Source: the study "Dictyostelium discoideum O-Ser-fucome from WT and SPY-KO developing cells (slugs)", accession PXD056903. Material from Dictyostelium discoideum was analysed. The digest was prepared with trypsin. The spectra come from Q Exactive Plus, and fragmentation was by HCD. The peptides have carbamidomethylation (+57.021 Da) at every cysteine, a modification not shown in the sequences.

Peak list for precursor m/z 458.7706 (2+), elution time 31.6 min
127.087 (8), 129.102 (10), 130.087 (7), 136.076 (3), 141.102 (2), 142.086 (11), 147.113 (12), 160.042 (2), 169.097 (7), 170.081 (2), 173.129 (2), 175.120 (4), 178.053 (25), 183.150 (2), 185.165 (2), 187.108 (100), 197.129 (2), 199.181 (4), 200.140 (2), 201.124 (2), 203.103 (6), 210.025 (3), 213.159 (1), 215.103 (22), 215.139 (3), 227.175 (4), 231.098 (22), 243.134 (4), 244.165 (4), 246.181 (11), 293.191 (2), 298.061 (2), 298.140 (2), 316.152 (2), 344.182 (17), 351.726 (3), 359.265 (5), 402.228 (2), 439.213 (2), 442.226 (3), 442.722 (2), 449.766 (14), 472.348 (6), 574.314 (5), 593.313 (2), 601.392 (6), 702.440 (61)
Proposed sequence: DVTEIIVK - 0.99
Calculated monoisotopic mass: 915.5277 Da | Precursor error: -1.1 ppm | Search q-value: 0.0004
Fragment ions: y1 at 147.11; y2 at 246.18; y3 at 359.27; y4 at 472.35; y5 at 601.39; y6 at 702.44; y6++ at 351.73; b2 at 215.10; b3 at 316.15; y1-H2O at 129.10; y1-NH3 at 130.09; b3-H2O at 298.14; a2 at 187.11; precursor-H2O++ at 449.77; internal VT-CO at 173.13; internal IV-CO at 185.17; internal II-CO at 199.18; internal VT at 201.12; internal TE-CO at 203.10; internal IV at 213.16; internal EI-CO at 215.14; internal II at 227.18; internal TE at 231.10; internal EI at 243.13; internal TEI at 344.18